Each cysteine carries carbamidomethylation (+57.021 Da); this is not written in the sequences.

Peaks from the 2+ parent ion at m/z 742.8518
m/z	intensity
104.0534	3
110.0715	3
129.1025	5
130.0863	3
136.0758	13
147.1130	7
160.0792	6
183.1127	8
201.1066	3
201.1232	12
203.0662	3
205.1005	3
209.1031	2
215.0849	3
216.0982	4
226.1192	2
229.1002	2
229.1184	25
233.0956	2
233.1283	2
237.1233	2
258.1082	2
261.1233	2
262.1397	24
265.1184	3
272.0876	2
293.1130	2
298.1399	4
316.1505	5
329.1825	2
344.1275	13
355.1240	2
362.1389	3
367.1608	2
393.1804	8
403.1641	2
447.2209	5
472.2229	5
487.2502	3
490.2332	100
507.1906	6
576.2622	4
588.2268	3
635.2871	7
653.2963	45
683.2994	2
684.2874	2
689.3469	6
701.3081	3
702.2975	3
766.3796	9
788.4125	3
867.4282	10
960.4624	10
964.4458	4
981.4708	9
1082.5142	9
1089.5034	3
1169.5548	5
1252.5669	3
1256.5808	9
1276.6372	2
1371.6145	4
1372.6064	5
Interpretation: IDSSTNTIYPMDK (prob. 99%)
Modifications: none | Theoretical neutral mass: 1483.6865 Da | Error: +1.7 ppm | Bond coverage: 12 of 12 | Measured neutral mass: 1483.689 Da
Annotation:
104.0534	3	immonium M
110.0715	3	n/a
129.1025	5	y1-H2O
130.0863	3	y1-NH3
136.0758	13	immonium Y
147.1130	7	y1
160.0792	6	n/a
183.1127	8	n/a
201.1066	3	int PM-CO
201.1232	12	a2
203.0662	3	int DS
205.1005	3	n/a
209.1031	2	n/a
215.0849	3	n/a
216.0982	4	int TN
226.1192	2	n/a
229.1002	2	int PM
229.1184	25	b2
233.0956	2	n/a
233.1283	2	int YP-CO
237.1233	2	n/a
258.1082	2	n/a
261.1233	2	int YP
262.1397	24	y2
265.1184	3	n/a
272.0876	2	n/a
293.1130	2	n/a
298.1399	4	b3-H2O
316.1505	5	b3
329.1825	2	int NTI
344.1275	13	int PMD
355.1240	2	n/a
362.1389	3	n/a
367.1608	2	n/a
393.1804	8	y3
403.1641	2	n/a
447.2209	5	n/a
472.2229	5	y4-H2O
487.2502	3	n/a
490.2332	100	y4
507.1906	6	int YPMD
576.2622	4	n/a
588.2268	3	n/a
635.2871	7	y5-H2O
653.2963	45	y5
683.2994	2	n/a
684.2874	2	n/a
689.3469	6	n/a
701.3081	3	b7-H2O
702.2975	3	b7-NH3
766.3796	9	y6
788.4125	3	n/a
867.4282	10	y7
960.4624	10	n/a
964.4458	4	y8-NH3
981.4708	9	y8
1082.5142	9	y9
1089.5034	3	n/a
1169.5548	5	y10
1252.5669	3	n/a
1256.5808	9	y11
1276.6372	2	n/a
1371.6145	4	y12
1372.6064	5	y12 iso1
Likely also present: MTYEGDVLEGQDK, charge 2, m/z 742.83; its peaks: 233.0956 b2; 447.2209 y4; 576.2622 y5; 689.3469 y6; 788.4125 y7; 960.4624 y9; 1089.5034 y10; 1252.5669 y11

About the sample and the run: Sample from Schistosoma mansoni. The proteins were cleaved with trypsin.